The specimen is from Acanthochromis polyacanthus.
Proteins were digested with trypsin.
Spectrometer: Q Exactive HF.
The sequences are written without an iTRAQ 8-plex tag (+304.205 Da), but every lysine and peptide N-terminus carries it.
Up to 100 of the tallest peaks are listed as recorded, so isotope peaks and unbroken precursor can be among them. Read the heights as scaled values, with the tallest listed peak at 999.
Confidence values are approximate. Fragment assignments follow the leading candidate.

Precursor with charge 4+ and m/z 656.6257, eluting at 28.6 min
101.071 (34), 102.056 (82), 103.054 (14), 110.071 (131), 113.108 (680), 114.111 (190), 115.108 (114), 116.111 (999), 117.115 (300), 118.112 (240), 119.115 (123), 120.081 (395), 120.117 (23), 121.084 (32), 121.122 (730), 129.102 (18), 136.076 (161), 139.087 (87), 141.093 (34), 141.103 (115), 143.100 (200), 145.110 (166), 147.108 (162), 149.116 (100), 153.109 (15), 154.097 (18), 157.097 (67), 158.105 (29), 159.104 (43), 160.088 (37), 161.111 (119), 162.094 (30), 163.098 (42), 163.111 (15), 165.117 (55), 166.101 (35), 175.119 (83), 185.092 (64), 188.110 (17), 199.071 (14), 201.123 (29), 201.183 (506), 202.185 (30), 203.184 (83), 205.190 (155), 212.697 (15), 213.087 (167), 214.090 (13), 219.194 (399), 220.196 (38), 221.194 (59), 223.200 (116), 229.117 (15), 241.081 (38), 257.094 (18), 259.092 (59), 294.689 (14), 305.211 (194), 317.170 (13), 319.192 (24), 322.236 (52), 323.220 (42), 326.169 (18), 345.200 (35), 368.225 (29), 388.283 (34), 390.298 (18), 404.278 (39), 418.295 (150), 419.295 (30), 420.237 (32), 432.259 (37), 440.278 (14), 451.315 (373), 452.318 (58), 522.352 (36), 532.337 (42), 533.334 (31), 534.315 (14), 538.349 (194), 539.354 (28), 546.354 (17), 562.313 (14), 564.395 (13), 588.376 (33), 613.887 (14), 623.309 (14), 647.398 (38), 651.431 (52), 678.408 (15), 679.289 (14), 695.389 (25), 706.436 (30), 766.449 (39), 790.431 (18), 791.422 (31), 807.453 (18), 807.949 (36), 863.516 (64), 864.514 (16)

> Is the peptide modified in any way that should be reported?
No modifications to list.

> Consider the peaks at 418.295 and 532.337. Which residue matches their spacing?
Between the peaks lies a gap of 114.042, matching asparagine (N), for which the residue mass is 114.043.

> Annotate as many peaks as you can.
102.06: imm E; 113.11: reporter; 114.11: reporter; 115.11: reporter; 116.11: reporter; 117.12: reporter; 118.11: reporter; 119.12: reporter; 120.12: reporter; 121.12: reporter; 136.08: imm Y; 305.21: intact tag; 326.17: int. PDL; 390.30: a1; 418.30: b1; 419.30: b1 iso1; 432.26: y5++; 451.32: y1; 452.32: y1 iso1; 532.34: b2; 538.35: y2; 539.35: y2 iso1; 613.89: b5++; 651.43: y3; 678.41: b6++; 807.45: b8++; 863.52: y5; 864.51: y5 iso1

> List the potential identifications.
  LNYKVEEEFPDLSK: secure, 99%

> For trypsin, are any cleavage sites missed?
1 in total, after K4.

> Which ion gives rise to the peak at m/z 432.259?
Peak at m/z 432.259, assigned y5++: the last 5 residues (PDLSK), charge 2+.